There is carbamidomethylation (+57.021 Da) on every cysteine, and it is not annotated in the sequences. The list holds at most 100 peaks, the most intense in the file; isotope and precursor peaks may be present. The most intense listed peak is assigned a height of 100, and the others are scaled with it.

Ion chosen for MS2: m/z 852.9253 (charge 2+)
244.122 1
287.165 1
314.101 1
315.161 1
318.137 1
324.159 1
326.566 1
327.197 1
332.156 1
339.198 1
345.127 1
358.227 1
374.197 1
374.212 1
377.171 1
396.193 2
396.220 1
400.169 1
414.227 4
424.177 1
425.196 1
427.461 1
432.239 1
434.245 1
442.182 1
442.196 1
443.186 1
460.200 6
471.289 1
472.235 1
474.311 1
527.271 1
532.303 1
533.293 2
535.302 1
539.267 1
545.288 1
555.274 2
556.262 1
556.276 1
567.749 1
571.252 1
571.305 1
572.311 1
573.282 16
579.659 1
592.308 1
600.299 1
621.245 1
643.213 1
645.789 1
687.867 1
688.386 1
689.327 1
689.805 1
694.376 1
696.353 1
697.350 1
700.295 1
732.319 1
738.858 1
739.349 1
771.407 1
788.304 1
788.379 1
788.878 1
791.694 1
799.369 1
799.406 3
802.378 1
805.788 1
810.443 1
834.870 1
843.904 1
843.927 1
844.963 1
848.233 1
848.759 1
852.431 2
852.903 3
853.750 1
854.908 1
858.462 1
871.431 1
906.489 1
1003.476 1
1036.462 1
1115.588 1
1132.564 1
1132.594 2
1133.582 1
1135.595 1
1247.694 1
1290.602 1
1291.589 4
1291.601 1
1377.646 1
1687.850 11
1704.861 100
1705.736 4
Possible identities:
* ESDKLPEPIYTPSTK (confidence 90%)
PTMs: none; Formula: C76H121N17O27; Calculated mass: 1703.8618 Da; Mass error: -15.1 ppm; Bond coverage: 6 of 14; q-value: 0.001
Assignments: 314.101 (b3-H2O); 396.220 (y7-H2O++); 414.227 (y4-H2O); 432.239 (y4); 442.196 (b4-H2O); 460.200 (b4); 533.293 (y5); 545.288 (a5); 555.274 (b5-H2O); 556.262 (b5-NH3); 556.276 (b5-H2O isotope); 573.282 (b5); 600.299 (PEPIY internal); 696.353 (y6); 799.369 (b7); 843.927 (precursor-H2O++); 906.489 (y8); 1132.594 (y10); 1704.861 (precursor)

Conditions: Digestion enzyme: trypsin.